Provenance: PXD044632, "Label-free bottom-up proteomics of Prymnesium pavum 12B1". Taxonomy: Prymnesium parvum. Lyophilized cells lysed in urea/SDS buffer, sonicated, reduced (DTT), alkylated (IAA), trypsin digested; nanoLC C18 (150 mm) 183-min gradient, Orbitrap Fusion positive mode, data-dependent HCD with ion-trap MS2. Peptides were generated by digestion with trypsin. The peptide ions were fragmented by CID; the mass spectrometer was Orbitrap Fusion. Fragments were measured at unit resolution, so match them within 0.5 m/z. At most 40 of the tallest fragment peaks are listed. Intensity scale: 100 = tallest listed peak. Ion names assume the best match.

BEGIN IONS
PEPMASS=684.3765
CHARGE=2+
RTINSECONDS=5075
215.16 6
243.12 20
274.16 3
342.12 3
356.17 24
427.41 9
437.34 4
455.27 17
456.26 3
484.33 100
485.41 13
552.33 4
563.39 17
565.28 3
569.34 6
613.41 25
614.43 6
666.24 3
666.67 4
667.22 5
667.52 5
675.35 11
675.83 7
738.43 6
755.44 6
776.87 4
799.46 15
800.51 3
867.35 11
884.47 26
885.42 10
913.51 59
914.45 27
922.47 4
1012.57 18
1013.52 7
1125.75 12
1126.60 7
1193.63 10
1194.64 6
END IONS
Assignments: 274.16 (y2); 484.33 (y4); 613.41 (y5); 799.46 (y7); 913.51 (y8); 1012.57 (y9); 1125.75 (y10); 563.39 (y10 2+); 243.12 (b2); 356.17 (b3); 455.27 (b4); 569.34 (b5); 755.44 (b7); 884.47 (b8); 1193.63 (b11); 437.34 (b4-H2O); 552.33 (b5-NH3); 738.43 (b7-NH3); 867.35 (b8-NH3); 215.16 (a2); 427.41 (a4); 675.35 (p-H2O 2+); 456.26 (b4 isotope); 485.41 (y4 isotope); 614.43 (y5 isotope); 800.51 (y7 isotope); 885.42 (b8 isotope); 914.45 (y8 isotope); 1013.52 (y9 isotope); 1126.60 (y10 isotope); 1194.64 (b11 isotope)
Best match: LELVNDAEPLVR 0.99
Chemical formula: C60H102N16O20
Calculated mass: 1366.7456 Da
Backbone bonds with an ion: 8 of 11
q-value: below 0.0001
Protein match: glutamate--tRNA ligase (AB1Y20_009695, A0AB34K5V5)
Organism: Prymnesium parvum
Precursor neutral mass: 1366.738 Da
Residues whose order the peaks leave open: L1-E2, D6-A7, P9-L10